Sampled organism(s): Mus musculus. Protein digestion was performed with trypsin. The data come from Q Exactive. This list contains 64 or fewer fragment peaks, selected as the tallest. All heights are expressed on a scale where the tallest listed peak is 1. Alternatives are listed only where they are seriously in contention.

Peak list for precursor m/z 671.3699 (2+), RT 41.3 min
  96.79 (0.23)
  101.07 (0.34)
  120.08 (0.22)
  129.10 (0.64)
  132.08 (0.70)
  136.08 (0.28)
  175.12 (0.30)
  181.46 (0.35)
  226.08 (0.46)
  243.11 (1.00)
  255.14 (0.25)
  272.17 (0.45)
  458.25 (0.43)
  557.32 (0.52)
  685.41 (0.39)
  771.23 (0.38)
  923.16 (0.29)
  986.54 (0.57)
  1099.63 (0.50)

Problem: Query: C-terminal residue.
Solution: Arginine [R].

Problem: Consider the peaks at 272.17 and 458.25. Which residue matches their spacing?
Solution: The gap comes to 186.08. The residue that fits is tryptophan (W), residue mass 186.08.

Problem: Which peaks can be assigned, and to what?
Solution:
175.12,y1
272.17,y2
458.25,y3
557.32,y4
685.41,y5
986.54,y8
1099.63,y9
243.11,b2
255.14,y2-NH3
226.08,b2-NH3
101.07,imm. Q

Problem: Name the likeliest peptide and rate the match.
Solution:
1) NQIDSVKVWPR | 0.99

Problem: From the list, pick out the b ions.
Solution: b2.